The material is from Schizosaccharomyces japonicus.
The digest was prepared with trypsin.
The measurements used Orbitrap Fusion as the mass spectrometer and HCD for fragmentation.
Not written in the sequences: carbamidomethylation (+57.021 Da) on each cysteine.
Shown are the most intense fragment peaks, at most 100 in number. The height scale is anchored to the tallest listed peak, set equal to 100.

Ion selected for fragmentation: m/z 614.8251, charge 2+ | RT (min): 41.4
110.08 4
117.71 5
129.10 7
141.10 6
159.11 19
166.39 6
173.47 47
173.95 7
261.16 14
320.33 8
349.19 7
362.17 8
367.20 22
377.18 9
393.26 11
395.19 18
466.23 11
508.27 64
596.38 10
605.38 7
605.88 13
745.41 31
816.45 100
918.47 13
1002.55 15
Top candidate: EPSVAEELLNK (90%)
Chemical formula: C53H89N13O20
Calculated monoisotopic mass: 1227.6347 Da
Bonds covered: 4 of 10
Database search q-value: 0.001
Protein: Nucleoporin Nup61 (nup61, B6K6F2)
Location: 473-483
Species: Schizosaccharomyces japonicus
Residues whose order the peaks leave open: E1-P2, S3-V4, E6-L9, N10-K11
Fragment assignments:
ion	m/z
y2	261.16
y6	745.41
y7	816.45
y9	1002.55
y1-18	129.10
b4-18	395.19
b5-18	466.23